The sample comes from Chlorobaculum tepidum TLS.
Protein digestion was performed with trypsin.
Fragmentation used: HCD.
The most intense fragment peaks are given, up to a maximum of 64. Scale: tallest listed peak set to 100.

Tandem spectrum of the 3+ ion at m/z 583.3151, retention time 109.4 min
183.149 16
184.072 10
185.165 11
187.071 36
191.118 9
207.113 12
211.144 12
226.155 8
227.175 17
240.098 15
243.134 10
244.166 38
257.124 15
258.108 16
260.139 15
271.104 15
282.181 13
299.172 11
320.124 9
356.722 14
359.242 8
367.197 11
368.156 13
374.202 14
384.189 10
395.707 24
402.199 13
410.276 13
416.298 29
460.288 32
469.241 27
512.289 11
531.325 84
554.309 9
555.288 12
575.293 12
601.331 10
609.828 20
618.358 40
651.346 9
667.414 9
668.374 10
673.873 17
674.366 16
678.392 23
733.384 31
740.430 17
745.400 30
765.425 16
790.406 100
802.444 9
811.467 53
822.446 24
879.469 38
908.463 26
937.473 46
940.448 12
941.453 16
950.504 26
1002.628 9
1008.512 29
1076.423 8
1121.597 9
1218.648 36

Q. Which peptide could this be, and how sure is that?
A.
1. SGSGLKPIAFGDSDKLR (almost certain)

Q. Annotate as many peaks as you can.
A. 183.149 [internal-PI-28] | 211.144 [internal-PI] | 226.155 [internal-KP] | 271.104 [b4-18] | 282.181 [internal-PIA] | 320.124 [internal-FGD] | 367.197 [y6(2+)] | 374.202 [a5] | 384.189 [b5-18] | 395.707 [y7(2+)] | 402.199 [b5] | 410.276 [internal-KPIA] | 416.298 [y3] | 469.241 [y8(2+)] | 531.325 [y4] | 554.309 [y16(3+)] | 601.331 [y5-17] | 609.828 [y11(2+)] | 618.358 [y5] | 673.873 [y12(2+)] | 733.384 [y6] | 740.430 [b8] | 790.406 [y7] | 802.444 [y15(2+)] | 811.467 [b9] | 822.446 [y16-17(2+)] | 937.473 [y8] | 1008.512 [y9] | 1121.597 [y10] | 1218.648 [y11]